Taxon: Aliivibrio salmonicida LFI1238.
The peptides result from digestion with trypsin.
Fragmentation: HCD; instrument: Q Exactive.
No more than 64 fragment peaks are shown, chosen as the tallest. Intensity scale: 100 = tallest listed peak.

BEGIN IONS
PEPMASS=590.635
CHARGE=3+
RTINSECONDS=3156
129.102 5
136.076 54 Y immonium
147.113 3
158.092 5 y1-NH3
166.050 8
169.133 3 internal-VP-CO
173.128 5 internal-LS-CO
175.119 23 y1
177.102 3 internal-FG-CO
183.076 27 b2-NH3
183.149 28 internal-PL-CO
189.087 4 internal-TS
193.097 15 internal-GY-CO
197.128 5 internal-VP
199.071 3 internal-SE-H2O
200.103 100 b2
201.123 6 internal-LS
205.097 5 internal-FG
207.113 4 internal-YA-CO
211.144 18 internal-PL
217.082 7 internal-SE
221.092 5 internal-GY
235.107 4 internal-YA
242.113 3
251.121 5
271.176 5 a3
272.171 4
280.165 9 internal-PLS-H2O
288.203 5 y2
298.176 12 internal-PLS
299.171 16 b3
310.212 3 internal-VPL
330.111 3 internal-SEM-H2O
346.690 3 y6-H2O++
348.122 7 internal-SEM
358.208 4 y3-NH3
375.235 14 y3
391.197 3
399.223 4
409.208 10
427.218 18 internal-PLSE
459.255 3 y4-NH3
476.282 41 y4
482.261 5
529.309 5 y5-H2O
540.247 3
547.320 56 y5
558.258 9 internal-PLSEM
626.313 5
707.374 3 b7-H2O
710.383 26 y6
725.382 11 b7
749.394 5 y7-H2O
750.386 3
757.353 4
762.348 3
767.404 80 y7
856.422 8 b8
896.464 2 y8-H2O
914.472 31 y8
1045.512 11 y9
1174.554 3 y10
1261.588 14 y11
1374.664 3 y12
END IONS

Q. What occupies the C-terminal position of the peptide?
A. Arginine (R)

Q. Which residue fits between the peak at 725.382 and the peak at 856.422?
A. That is a gap of 131.040, so it matches methionine (M) (residue mass 131.040).

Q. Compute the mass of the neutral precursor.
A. M = (m/z − 1.00728) × 3 = 1768.883 Da.

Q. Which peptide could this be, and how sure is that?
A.
  AQVPLSEMFGYATSLR [99%]